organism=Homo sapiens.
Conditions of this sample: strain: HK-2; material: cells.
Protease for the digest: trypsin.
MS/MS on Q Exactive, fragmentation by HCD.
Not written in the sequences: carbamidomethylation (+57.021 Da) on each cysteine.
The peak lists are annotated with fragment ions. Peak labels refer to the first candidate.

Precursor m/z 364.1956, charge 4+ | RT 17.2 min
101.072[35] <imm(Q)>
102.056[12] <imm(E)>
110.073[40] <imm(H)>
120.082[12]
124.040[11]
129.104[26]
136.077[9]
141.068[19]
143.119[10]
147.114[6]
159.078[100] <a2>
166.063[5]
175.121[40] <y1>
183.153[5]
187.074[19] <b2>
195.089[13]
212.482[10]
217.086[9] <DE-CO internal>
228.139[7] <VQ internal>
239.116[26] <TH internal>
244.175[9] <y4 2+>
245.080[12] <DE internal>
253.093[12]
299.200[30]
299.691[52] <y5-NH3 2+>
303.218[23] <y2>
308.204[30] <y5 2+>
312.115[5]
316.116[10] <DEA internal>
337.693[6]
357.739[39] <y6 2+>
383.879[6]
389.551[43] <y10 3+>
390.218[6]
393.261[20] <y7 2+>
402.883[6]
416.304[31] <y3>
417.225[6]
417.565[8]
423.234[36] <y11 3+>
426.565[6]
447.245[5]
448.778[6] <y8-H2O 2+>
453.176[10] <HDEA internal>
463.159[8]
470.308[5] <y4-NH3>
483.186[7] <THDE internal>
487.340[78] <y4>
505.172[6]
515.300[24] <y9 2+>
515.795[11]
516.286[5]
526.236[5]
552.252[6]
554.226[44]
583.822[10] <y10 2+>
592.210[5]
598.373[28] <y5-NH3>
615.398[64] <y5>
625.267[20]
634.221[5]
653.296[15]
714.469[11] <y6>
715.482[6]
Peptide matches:
#1 DATHDEAVQALKR (0.99)
Monoisotopic mass: 1452.7321 Da; Share of listed intensity explained: 70%; Bond coverage: 10 of 12; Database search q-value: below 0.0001; Protein: Beta-1-syntrophin (SNTB1, Q13884); Neutral mass: 1452.753 Da